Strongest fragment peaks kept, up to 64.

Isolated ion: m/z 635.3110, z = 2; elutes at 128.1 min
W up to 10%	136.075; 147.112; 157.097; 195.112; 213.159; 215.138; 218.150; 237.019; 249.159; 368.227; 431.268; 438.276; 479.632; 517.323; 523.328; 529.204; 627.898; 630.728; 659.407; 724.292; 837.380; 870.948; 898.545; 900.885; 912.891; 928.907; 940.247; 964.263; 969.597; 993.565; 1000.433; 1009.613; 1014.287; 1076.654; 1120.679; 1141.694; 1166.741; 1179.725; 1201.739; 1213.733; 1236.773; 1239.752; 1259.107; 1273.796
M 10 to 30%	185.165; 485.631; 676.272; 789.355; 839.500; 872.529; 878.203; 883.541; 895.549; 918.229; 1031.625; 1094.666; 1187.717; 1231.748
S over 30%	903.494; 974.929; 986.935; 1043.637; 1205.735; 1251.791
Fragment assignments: imm. Y 136.075; y8 1000.433; y7 837.380; b1 157.097; y6 724.292
Proposed peptides:
#1 [+43.0058]-ILYLDSSEMR, 0.40
#2 anything else, 0.60

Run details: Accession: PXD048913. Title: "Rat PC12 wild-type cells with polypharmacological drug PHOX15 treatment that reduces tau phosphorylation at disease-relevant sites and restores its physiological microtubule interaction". Derived from Rattus norvegicus. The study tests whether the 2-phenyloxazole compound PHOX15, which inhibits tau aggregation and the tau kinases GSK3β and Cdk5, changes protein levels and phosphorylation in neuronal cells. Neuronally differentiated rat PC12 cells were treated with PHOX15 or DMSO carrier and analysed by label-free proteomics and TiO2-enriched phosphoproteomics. Digestion was done with trypsin. Instrument used: Q Exactive.